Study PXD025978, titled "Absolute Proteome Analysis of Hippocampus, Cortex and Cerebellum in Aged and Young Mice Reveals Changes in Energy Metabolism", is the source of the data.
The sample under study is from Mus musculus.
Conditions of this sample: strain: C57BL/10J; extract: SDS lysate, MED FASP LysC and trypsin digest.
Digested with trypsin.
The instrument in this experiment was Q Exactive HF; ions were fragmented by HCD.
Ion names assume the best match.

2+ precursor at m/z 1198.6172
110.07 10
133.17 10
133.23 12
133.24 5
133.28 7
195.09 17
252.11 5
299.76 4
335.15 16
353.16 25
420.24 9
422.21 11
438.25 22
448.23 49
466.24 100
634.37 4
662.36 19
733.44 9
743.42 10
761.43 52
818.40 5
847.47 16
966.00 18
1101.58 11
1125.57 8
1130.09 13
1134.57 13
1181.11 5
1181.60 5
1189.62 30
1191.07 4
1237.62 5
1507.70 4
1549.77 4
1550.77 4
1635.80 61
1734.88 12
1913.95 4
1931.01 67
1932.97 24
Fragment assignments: y8 at 847.47, y11 +FQD at 1237.62, y15 at 1635.80, y15++ at 818.40, y16 +V at 1734.88, y18++ +PV at 966.00, y21++ +GTI at 1101.58, y22++ +G at 1130.09, b2 +HG at 195.09, b3 +G at 252.11, b4 +T at 353.16, b5 +I at 466.24, b7 +PV at 662.36, b8 +V at 761.43, b15 at 1549.77, b22++ at 1125.57, y18-NH3 at 1913.95, b4-H2O at 335.15, b5-H2O at 448.23, b8-H2O at 743.42, a5 at 438.25, a7 at 634.37, a8 at 733.44, precursor-H2O++ at 1189.62, immonium H at 110.07, b15 M+1 at 1550.77
Plausible peptides:
  HGGTIPVVPTAEFQDRISGASEK	very likely, 90%
Modified residues: none; Formula: C104H166N30O35; Error: +2.8 ppm; Backbone bonds with an ion: 10 of 22; Source protein: Glutamate dehydrogenase 1, mitochondrial (Glud1, P26443); Observed mass: 2395.220 Da; Order taken from the database: P6-V7, P9-E12, F13-D15, R16-E22